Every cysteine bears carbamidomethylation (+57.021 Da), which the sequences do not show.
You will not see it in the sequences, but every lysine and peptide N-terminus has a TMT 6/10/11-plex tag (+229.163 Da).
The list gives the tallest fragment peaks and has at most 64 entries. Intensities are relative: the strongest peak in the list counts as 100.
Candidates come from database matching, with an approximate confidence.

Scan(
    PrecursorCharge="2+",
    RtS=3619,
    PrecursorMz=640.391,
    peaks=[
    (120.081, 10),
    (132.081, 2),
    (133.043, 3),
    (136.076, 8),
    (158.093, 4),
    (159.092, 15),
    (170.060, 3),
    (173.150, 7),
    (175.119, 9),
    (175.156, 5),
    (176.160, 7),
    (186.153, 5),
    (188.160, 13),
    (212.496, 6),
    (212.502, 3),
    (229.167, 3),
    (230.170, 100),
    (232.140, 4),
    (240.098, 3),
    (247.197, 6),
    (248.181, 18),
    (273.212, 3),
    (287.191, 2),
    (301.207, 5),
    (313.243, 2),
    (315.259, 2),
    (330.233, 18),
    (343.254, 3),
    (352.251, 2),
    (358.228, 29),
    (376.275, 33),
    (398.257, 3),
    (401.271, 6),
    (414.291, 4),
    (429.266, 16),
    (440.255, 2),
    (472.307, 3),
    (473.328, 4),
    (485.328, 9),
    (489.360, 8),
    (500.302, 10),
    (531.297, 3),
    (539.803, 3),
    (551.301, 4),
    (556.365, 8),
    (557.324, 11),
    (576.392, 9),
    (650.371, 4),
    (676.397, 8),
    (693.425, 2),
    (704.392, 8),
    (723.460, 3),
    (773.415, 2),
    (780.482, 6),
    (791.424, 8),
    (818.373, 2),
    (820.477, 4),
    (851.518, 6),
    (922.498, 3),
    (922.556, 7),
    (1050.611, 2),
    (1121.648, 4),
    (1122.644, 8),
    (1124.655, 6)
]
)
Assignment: QAAGFSLK
Estimated confidence: 0.99
Formula: C53[13C]8H100N12[15N]2O15
Share of listed intensity explained: 58%
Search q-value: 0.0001
Taxon: Mus musculus
Measured neutral mass: 1278.767 Da
Order not shown by the fragments: none
Fragment matches: 230.17 whole tag, 376.28 y1, 358.23 b1, 330.23 a1, 429.27 b2, 557.32 b4, 120.08 immonium F, 500.30 b3, 576.39 y3, 489.36 y2, 676.40 a5, 791.42 b6, 704.39 b5, 922.56 y7, 780.48 y5, 851.52 y6, 401.27 a2, 723.46 y4, 472.31 a3, 773.42 b6-H2O

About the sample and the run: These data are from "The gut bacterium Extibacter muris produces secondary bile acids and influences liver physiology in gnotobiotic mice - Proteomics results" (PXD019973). Sample from Mus musculus. Digestion protease: trypsin. These spectra were measured on Q Exactive HF.